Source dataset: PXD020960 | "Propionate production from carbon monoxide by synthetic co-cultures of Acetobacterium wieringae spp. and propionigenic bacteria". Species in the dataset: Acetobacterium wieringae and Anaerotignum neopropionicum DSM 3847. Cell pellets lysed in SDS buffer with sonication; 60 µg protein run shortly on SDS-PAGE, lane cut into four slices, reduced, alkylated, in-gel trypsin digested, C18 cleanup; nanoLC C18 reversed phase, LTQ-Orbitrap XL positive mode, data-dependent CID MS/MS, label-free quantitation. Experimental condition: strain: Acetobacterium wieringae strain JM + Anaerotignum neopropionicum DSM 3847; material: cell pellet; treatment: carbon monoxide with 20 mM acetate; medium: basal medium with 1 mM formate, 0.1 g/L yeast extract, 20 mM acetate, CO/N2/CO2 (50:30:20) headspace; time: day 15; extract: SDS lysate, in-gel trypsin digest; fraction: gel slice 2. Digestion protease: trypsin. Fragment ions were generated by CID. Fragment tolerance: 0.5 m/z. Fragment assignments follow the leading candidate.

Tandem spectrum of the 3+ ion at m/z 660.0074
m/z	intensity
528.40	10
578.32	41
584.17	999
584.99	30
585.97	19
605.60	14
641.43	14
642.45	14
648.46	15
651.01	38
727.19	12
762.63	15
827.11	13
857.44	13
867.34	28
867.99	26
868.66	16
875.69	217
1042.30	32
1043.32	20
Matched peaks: 875.69: y16 2+, 584.17: y16 3+
Top hit: DIPEASRPSVYNGALNFK
Confidence: 90%
Precursor error: +2.4 ppm
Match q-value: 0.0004
Measured neutral mass: 1977.000 Da
Residues whose order the peaks leave open: D1-I2, P3-K18